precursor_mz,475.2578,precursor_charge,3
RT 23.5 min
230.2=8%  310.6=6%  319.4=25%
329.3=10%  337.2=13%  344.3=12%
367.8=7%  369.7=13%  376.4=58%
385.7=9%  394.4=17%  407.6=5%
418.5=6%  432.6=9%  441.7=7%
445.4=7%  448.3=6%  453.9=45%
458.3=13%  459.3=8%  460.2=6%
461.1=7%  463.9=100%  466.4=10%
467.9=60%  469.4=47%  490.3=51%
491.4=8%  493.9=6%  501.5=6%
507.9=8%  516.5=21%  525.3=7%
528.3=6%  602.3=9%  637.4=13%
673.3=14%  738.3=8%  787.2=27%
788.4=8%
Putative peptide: [TMT6plex]-EENANFNK[TMT6plex] (0.99)
Formula: C56[13C]8H100N14[15N]2O20; Calculated monoisotopic mass: 1422.7509 Da; Protein match: C-X-C chemokine receptor type 4 (CXCR4, P61073); Neutral mass: 1422.752 Da; Order taken from the database: E1-N3, N7-K8
What each peak is:
| m/z | ion |
|---|---|
| 490.3 | y2 |
| 637.4 | y3 |
| 319.4 | y3++ |
| 602.3 | b3 |
| 673.3 | b4 |
| 337.2 | b4++ |
| 787.2 | b5 |
| 394.4 | b5++ |
| 467.9 | b6++ |
| 376.4 | y4++ or y1 |
| 491.4 | y2 isotope |
| 788.4 | b5 isotope |

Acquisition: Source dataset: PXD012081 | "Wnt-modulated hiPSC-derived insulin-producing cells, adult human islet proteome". Derived from Homo sapiens. Recorded for this sample: run type: fraction series; material: hiPSC-derived pancreatic endocrine cells and adult pancreatic islets (mixed in TMT pool); extract: basic pH reversed-phase peptide fraction. Digested with trypsin. The fragmentation method was CID, and the measurements were made on Orbitrap Fusion. Fragments were measured at unit resolution, so match them within 0.5 m/z.